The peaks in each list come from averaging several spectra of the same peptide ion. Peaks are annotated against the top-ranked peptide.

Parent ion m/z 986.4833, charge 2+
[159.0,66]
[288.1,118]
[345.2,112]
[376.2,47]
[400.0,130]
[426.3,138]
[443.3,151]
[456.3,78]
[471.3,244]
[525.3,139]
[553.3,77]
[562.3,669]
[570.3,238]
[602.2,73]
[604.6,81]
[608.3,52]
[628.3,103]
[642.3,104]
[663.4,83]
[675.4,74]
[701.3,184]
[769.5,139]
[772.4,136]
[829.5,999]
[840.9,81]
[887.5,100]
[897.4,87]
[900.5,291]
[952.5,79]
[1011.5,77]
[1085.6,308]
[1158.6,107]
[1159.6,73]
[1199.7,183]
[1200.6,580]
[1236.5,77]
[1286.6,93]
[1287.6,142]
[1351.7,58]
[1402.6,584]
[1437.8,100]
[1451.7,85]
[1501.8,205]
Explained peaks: b4 = 400.0, a5 = 443.3, b5 = 471.3, b6-17 = 553.3, y5 = 562.3, b6 = 570.3, y6 = 675.4, b7 = 701.3, b8 = 772.4, y8 = 829.5, b9 = 887.5, y9 = 900.5, y10-17 = 1011.5, y11 = 1085.6, y12 = 1200.6, y14 = 1402.6, y15 = 1501.8
Leading candidate: GDQVAVMAN[+0.9840]GQAPGLPNGFK (prob. 99%)
Calculated mass: 1970.9520 Da; Taxon: Escherichia coli; Order not fixed by the main ion series: G1-V4, G10-Q11, P13-G14, P16-K20

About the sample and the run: In terms of species, the sample is from Escherichia coli. Fragmentation: HCD. Expect fragment mass errors of up to 0.5 m/z.